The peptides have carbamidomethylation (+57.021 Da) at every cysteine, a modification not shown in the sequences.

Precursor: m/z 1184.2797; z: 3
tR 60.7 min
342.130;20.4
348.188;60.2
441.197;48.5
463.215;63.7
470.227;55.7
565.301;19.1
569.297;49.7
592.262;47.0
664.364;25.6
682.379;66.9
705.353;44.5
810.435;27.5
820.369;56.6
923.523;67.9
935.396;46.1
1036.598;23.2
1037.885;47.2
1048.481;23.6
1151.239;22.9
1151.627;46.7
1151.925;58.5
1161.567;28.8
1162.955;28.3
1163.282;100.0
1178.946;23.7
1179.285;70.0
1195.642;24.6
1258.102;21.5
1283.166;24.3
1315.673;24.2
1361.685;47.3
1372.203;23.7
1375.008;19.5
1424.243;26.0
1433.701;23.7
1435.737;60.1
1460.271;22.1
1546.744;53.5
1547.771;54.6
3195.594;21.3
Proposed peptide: VPEDKLQIIIEVTEM[Oxidation]LHNASLLIDDIEDNSK
Match confidence: near certain, 99%
Modifications: oxidation on M15 | Monoisotopic mass: 3549.8124 Da | Intensity explained: 64% | Bonds covered: 16 of 30 | From protein: Geranylgeranyl pyrophosphate synthase (GGPS1, O95749) | Organism: Homo sapiens | Observed mass: 3549.817 Da | Residues the ladder does not order: V1-D4, I10-H17, N18-A19, S20-L21, N29-K31
Peak annotations: 342.130: internal-PED | 348.188: y3 | 441.197: b4 | 463.215: y4 | 470.227: internal-PEDK | 569.297: b5 | 592.262: y5 | 664.364: b6-H2O | 682.379: b6 | 705.353: y6 | 810.435: b7 | 820.369: y7 | 923.523: b8 | 935.396: y8 | 1036.598: b9 | 1048.481: y9 | 1161.567: y10 | 1162.955: precursor-CH4SO^3+ | 1163.282: precursor-CH4SO^3+ M+1 | 1195.642: b21^2+ | 1258.102: y22^2+ | 1361.685: y12 | 1546.744: y14

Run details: Sampled organism(s): Homo sapiens. Protease used: trypsin. How were the ions fragmented? By HCD.